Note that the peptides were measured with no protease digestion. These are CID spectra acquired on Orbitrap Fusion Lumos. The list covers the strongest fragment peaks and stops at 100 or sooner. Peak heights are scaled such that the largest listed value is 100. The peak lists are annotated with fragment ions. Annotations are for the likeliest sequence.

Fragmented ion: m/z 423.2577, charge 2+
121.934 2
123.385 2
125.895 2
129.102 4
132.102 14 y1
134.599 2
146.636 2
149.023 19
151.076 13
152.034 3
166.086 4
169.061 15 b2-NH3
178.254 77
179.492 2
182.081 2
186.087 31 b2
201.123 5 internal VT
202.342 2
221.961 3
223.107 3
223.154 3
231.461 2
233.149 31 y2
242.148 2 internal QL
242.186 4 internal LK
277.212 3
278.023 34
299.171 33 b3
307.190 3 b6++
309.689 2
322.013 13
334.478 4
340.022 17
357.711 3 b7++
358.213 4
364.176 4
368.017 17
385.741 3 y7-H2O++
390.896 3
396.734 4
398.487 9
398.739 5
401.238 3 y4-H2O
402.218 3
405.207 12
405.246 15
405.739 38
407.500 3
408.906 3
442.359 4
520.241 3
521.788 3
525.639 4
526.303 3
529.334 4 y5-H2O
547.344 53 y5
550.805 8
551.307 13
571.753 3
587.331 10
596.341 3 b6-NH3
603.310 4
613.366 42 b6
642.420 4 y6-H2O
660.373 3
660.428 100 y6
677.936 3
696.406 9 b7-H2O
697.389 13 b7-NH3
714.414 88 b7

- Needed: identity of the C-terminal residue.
  That is leucine or isoleucine (L/I).

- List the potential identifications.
  GQLKSVTI
Confidence: probable, 90%

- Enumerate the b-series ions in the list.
  b2, b3, b6 and b7.